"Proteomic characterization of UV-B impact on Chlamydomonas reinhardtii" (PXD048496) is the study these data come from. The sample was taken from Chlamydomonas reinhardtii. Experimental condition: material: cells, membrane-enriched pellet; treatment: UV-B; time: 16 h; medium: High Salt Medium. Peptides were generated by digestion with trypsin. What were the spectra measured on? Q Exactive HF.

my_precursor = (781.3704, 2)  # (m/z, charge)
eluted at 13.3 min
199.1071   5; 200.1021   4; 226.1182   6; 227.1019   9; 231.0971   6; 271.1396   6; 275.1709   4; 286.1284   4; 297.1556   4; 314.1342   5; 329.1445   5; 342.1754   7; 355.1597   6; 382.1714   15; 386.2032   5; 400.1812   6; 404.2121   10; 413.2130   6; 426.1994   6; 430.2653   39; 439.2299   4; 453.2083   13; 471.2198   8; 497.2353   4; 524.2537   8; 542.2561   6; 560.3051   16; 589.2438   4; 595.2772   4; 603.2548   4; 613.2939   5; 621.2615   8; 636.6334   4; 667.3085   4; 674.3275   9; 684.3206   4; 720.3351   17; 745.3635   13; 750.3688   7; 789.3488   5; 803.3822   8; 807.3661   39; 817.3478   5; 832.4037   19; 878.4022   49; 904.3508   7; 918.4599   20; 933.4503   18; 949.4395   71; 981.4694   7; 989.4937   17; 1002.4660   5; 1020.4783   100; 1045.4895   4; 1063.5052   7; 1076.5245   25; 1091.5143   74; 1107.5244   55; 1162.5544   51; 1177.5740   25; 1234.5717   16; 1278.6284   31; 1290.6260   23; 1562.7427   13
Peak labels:
ion	m/z
y3 +AGK	275.1709
y4 +E	404.2121
y6 +GV	560.3051
y7 +C(+57.02)	720.3351
y8 +S	807.3661
y9 +A	878.4022
y10 +A	949.4395
y11 +A	1020.4783
y12 +A	1091.5143
y13 +A	1162.5544
b4	329.1445
b5 +A	400.1812
b6 +A	471.2198
b7 +A	542.2561
b8 +A	613.2939
y4-H2O	386.2032
y8-H2O	789.3488
y11-H2O	1002.4660
b5-H2O	382.1714
b6-H2O	453.2083
b8-H2O	595.2772
int(AAG)	200.1021
int(AAGA)	271.1396
Likeliest peptide: EAAGAAAAAASC(+57.02)GVEAGK (very high)
Elemental formula: C62H104N20O25S
Intensity explained: 52%
Bonds covered: 11 of 17
Species: Chlamydomonas reinhardtii
Neutral mass: 1560.726 Da
Residues the ladder does not order: E1-G4, G13-V14, A16-K18